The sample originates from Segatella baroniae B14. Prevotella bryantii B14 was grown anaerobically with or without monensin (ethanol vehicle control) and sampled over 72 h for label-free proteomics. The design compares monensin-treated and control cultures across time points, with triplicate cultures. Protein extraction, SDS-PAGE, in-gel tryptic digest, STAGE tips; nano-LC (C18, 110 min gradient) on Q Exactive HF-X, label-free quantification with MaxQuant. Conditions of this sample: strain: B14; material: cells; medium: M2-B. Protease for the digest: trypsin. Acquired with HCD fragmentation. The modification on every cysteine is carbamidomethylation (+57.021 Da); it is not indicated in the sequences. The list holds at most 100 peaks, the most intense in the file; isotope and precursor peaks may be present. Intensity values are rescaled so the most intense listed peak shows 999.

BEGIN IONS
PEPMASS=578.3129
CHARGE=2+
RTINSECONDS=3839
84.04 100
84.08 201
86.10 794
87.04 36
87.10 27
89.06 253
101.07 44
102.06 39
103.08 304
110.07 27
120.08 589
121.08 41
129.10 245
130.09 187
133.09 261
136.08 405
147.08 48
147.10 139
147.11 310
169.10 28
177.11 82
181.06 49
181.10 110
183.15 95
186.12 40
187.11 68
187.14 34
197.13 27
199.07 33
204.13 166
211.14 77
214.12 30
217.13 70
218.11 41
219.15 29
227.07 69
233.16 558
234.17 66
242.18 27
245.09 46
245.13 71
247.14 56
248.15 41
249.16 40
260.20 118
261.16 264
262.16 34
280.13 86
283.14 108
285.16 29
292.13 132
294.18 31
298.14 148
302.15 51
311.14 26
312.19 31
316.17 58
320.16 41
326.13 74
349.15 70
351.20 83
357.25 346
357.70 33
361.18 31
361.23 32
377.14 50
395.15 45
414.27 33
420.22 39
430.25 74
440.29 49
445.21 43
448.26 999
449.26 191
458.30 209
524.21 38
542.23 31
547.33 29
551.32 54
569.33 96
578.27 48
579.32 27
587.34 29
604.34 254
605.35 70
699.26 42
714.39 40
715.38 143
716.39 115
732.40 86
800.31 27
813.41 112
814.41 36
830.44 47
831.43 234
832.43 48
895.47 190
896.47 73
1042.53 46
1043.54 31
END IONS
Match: IFYQGVPFGK
Conf.: 99%
Modifications: none | Chemical formula: C58H82N12O13 | Calculated mass: 1154.6124 Da | Precursor error: -1.0 ppm | Share of listed intensity explained: 61% | Cleavages seen: 9 of 9 | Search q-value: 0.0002 | Protein match: Putative membrane protein (PBR_0103, D8E0Q3) | Species: Segatella baroniae
Fragment assignments: {"84.04": "Q-NH3 immonium", "84.08": "K-NH3 immonium", "86.10": "L/I immonium", "87.10": "L/I immonium 13C", "101.07": "Q immonium", "120.08": "F immonium", "121.08": "F immonium 13C", "129.10": "y1-H2O", "130.09": "y1-NH3", "136.08": "Y immonium", "147.11": "y1", "186.12": "y2-H2O", "187.11": "y2-NH3", "197.13": "internal VP", "204.13": "y2", "217.13": "internal PF-CO", "233.16": "a2", "234.17": "a2 13C", "245.13": "internal PF", "261.16": "b2", "262.16": "b2 13C", "283.14": "internal FY-CO", "285.16": "internal QGV", "292.13": "internal YQ", "302.15": "internal PFG", "311.14": "internal FY", "349.15": "internal YQG", "351.20": "y3", "430.25": "y4-H2O", "448.26": "y4", "449.26": "y4 13C", "547.33": "y5", "604.34": "y6", "605.35": "y6 13C", "715.38": "y7-NH3", "732.40": "y7", "895.47": "y8", "896.47": "y8 13C", "1042.53": "y9", "1043.54": "y9 13C"}